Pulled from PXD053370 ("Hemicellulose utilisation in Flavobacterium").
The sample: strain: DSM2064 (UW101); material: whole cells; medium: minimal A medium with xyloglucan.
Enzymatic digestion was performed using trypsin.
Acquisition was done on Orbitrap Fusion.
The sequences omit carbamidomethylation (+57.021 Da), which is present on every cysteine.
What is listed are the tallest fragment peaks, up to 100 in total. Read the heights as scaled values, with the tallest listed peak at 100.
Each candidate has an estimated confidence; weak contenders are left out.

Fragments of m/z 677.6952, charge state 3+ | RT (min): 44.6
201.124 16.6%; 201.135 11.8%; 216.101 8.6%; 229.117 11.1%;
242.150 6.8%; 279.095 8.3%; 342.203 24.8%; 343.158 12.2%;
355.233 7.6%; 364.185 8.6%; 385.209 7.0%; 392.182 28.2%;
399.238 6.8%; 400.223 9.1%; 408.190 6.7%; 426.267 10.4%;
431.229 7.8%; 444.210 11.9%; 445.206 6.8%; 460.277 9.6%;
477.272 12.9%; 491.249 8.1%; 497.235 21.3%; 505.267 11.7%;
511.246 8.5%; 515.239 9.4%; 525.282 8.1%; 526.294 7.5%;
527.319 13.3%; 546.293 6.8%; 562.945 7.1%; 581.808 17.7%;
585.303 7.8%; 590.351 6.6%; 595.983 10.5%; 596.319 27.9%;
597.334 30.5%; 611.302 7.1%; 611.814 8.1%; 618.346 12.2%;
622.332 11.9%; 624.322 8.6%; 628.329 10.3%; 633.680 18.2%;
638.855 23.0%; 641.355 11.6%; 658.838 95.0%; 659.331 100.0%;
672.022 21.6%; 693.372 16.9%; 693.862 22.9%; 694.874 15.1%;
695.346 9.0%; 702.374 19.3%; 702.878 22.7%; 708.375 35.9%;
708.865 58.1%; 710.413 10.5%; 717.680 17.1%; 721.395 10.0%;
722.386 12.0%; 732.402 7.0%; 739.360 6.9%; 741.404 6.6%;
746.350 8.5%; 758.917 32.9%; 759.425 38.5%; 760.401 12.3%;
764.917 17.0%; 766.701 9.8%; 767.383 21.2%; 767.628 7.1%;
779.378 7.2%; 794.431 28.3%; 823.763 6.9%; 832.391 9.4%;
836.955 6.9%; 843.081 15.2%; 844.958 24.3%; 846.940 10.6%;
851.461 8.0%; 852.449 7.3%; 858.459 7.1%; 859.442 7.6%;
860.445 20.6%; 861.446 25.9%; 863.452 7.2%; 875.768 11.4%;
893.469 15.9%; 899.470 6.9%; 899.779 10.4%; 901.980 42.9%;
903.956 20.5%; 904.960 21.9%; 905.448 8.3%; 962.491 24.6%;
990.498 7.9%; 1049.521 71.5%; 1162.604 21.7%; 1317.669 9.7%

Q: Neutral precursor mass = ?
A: 2030.064 Da, the result of (m/z minus 1.00728) times 3.

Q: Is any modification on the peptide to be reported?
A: None.

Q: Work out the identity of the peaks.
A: [(460.28, "y4"), (597.33, "y5"), (760.40, "y6"), (861.45, "y7"), (431.23, "y7^2+"), (962.49, "y8"), (1049.52, "y9"), (1162.60, "y10"), (581.81, "y10^2+"), (702.37, "y12^2+"), (758.92, "y13^2+"), (794.43, "y14^2+"), (844.96, "y15^2+"), (901.98, "y16^2+"), (229.12, "b2"), (343.16, "b3"), (444.21, "b4"), (515.24, "b5"), (628.33, "b6"), (693.37, "y12-H2O^2+"), (693.86, "y12-NH3^2+"), (893.47, "y16-NH3^2+"), (497.24, "b5-H2O"), (611.30, "b6-NH3"), (739.36, "b7-NH3"), (851.46, "b8-H2O"), (852.45, "b8-NH3"), (201.12, "a2"), (672.02, "prec-NH3^3+"), (355.23, "internal-LQI"), (426.27, "internal-ALQI"), (702.88, "y12^2+ M+1"), (759.43, "y13^2+ M+1")]

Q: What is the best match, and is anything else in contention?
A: DLNTALQIISTTYHLEAK [confident, 99%]
Likely co-fragmented peptide: LLDYIVPDFVHVLYNGR (3+), giving b3 342.20, b4 505.27, b5 618.35, y5 622.33, y6 721.40, y7 858.46